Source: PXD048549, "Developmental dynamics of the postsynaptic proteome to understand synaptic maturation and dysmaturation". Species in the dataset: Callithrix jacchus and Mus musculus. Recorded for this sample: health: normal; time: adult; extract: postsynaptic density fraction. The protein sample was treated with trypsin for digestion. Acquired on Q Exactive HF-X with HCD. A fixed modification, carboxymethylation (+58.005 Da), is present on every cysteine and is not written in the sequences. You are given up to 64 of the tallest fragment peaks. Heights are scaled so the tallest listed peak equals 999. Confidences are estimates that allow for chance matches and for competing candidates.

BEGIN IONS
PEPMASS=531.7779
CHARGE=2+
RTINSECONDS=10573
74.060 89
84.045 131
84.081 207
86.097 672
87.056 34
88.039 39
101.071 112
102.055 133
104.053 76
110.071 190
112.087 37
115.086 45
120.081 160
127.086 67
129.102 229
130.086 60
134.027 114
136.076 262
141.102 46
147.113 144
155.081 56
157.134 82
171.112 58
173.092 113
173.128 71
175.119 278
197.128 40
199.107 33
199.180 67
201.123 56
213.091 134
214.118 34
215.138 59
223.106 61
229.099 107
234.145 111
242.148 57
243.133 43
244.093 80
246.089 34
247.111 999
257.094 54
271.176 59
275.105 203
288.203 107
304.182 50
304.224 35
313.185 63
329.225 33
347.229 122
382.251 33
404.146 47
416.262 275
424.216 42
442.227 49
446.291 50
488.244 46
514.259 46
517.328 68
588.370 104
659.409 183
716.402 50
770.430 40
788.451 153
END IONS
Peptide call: CLEAAAVLSK
Match probability: 99%
Runners-up: nothing close
Elemental formula: C45H79N11O16S; Error: -1.4 ppm; Bonds covered: 8 of 9; Observed mass: 1061.541 Da; Stretches of unproven order: C1-L2
Fragment annotation:
  84.05 Imm-E-H2O
  84.08 Imm-K-NH3
  86.10 Imm-L/I
  102.06 Imm-E
  129.10 y1-H2O
  130.09 y1-NH3
  134.03 a1
  147.11 y1
  171.11 int AV
  173.13 int LS-CO
  201.12 int LS
  214.12 int AAA
  215.14 int LE-CO
  234.15 y2
  242.15 int AAV
  243.13 int LE
  247.11 a2
  257.09 b2-H2O
  275.11 b2
  313.19 int AAAV
  347.23 y3
  404.15 b3
  446.29 y4
  517.33 y5
  588.37 y6
  659.41 y7
  770.43 y8-H2O
  788.45 y8